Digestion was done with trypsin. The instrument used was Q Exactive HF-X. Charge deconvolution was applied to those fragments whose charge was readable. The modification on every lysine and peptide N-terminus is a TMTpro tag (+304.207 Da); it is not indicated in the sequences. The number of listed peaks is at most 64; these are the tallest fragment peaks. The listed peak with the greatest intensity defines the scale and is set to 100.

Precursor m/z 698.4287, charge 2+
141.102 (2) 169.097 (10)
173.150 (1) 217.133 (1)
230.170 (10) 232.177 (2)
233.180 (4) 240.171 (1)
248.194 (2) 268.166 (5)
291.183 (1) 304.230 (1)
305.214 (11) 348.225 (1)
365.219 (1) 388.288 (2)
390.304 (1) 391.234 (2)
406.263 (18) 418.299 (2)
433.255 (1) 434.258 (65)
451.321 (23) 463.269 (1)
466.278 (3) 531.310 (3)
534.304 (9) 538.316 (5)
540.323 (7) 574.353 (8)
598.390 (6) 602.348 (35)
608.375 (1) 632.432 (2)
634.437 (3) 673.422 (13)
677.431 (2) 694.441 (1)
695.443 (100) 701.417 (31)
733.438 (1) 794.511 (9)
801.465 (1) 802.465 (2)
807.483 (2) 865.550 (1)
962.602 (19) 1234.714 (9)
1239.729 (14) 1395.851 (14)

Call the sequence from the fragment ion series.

The neutral mass of the precursor (m/z 698.4287, 2+) is 1394.843 Da.

The y ladder begins at 19.018 (water plus a proton) and is read from the C-terminus:
y1 451.321: +432.303 = K(+304.21)
y2 598.390: +147.069 = F
y3 695.443: +97.053 = P
y4 794.511: +99.068 = V
y5 865.550: +71.039 = A
y6 962.602: +97.052 = P
The gap from the last y ion to the whole peptide (MH+) is 433.25, which corresponds to E with the terminal +304.21

b ions read from the N-terminal end; the starting point is a proton (1.007):
b1 434.258: +433.251 = E with the terminal +304.21
b2 531.310: +97.052 = P
b3 602.348: +71.038 = A
b4 701.417: +99.069 = V
Step from the last b ion to MH+ less water: 676.42 = a gap (residues unknown)

The peptide matched here is EPAVPFK; its mass is calculated as 1394.842 Da.

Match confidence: 99%
Identified fragments: 451.321 = y(1), 598.390 = y(2), 695.443 = y(3), 794.511 = y(4), 865.550 = y(5), 962.602 = y(6), 434.258 = b(1), 531.310 = b(2), 602.348 = b(3), 701.417 = b(4), 677.431 = y(3)-H2O, 406.263 = a(1), 574.353 = a(3), 673.422 = a(4), 1395.851 = precursor, 141.102 = PA-CO internal, 169.097 = PA internal, 268.166 = PAV internal, 365.219 = PAVP internal, 305.214 = cleaved tag